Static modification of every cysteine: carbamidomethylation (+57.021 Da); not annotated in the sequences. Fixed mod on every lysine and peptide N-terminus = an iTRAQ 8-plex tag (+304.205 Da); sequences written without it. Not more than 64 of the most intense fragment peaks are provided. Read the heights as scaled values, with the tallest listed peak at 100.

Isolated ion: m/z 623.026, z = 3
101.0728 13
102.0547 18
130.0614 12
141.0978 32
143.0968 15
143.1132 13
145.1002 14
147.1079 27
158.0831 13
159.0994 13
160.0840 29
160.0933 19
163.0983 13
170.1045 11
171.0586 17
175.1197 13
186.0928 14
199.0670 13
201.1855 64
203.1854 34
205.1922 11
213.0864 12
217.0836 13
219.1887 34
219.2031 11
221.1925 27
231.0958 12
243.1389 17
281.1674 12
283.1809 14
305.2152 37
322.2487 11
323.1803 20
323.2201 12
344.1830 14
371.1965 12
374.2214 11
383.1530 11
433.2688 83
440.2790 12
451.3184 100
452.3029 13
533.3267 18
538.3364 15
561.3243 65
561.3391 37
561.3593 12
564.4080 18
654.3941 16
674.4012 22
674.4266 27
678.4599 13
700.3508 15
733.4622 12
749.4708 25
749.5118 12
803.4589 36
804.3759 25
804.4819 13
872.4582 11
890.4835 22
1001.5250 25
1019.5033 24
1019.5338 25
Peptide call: QQIESEVANLK - confident, 99%
PTMs: only the fixed ones; Bond coverage: 9 of 10; Protein: COP9 signalosome complex subunit 7a (Cops7a, Q9CZ04); Precursor neutral mass: 1866.056 Da
Peaks accounted for:
y1: 451.3184
y2: 564.4080
y4: 749.4708
b1: 433.2688
b2: 561.3243
b3: 674.4012
b4: 803.4589
b5: 890.4835
b6: 1019.5338
b5-H2O: 872.4582
b6-H2O: 1001.5250
a2: 533.3267
imm E: 102.0547

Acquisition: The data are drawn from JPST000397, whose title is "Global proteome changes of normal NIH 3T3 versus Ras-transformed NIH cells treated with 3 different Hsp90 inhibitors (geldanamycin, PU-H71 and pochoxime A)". Organism of origin: Mus musculus. The sample: material: cultured fibroblast cells; time: 24 h treatment; medium: DMEM with 10% fetal bovine serum; mixed in run: normal NIH-3T3 and Ras-transformed NIH-3T3 cells treated with vehicle (DMSO), geldanamycin, PU-H71 or pochoxime A. The proteins had been digested by trypsin. The data come from TripleTOF 5600.